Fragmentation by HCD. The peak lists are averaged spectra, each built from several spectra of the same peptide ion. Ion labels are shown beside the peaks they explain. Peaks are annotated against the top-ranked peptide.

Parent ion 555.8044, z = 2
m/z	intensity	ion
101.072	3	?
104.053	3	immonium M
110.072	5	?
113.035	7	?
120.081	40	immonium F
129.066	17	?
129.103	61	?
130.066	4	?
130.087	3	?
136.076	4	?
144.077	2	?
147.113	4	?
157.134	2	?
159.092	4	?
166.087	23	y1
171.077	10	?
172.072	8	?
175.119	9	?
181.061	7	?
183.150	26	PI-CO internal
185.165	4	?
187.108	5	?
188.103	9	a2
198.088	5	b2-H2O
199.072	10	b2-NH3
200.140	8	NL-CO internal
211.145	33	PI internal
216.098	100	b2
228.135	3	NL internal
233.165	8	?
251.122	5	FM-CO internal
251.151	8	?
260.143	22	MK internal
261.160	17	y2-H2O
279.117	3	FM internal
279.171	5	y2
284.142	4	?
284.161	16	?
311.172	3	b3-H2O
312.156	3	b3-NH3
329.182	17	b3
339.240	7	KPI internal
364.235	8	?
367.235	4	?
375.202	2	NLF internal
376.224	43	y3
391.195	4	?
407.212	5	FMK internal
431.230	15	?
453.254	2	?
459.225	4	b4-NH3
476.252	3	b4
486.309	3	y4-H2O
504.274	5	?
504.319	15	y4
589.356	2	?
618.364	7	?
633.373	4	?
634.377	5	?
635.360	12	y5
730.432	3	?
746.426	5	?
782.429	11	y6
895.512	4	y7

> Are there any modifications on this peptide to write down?
None to report.

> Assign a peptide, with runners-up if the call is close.
TNLFMKPIF
P(correct): 99%

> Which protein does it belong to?
NADP-dependent malic enzyme (maeB, P76558), residues 427 to 435.